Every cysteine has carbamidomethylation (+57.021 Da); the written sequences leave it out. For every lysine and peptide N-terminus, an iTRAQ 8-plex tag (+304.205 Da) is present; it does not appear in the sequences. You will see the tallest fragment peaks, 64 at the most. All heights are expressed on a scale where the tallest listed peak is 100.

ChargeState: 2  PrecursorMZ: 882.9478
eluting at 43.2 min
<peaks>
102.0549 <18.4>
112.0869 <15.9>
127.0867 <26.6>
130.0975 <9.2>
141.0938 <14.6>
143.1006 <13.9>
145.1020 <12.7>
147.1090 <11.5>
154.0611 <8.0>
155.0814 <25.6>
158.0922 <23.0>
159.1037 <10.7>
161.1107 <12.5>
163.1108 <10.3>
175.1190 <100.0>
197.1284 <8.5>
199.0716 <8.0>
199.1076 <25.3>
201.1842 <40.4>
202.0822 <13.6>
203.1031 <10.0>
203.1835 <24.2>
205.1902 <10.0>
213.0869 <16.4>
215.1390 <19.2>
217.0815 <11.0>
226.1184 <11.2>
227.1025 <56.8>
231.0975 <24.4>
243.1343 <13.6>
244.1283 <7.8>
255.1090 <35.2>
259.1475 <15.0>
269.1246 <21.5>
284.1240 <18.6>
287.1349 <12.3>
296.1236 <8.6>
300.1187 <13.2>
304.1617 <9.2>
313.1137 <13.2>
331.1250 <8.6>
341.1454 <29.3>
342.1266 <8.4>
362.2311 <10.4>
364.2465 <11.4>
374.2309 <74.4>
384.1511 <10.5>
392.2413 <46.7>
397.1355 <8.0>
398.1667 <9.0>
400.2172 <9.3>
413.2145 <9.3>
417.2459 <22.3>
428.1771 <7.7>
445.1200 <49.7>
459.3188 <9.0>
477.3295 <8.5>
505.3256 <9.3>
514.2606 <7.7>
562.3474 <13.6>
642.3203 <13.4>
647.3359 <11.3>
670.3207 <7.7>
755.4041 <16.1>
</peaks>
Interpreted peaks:
| m/z | ion |
|---|---|
| 175.1190 | y1 |
| 304.1617 | y2 |
| 417.2459 | y3 |
| 647.3359 | y5 |
| 392.2413 | b1 |
| 505.3256 | b2 |
| 562.3474 | b3 |
| 158.0922 | y1-NH3 |
| 287.1349 | y2-NH3 |
| 400.2172 | y3-NH3 |
| 364.2465 | a1 |
| 477.3295 | a2 |
| 284.1240 | internal-GPE |
| 313.1137 | internal-ENS-H2O |
| 331.1250 | internal-ENS |
| 341.1454 | internal-PEN |
| 398.1667 | internal-GPEN |
| 428.1771 | internal-PENS |
| 102.0549 | imm. E |
| 112.0869 | imm. R-NH3 |
Potential peptides: {"SLGPENSETELER": 0.99}
Elemental formula: C66[13C]7H121N20[15N]O29
Monoisotopic mass: 1763.8844 Da
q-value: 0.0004
From protein: Shootin-1 (Shtn1, A0MZ67)
Position in protein: 467-479
Residues the ladder does not order: P4-E8, T9-E10

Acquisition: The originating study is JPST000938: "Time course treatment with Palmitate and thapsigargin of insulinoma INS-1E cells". Organism of origin: Rattus rattus. Recorded for this sample: material: INS-1E insulinoma cells; strain: INS-1E. Protein digestion was performed with trypsin. The mass spectrometer used was LTQ Orbitrap Velos, with HCD as the fragmentation method.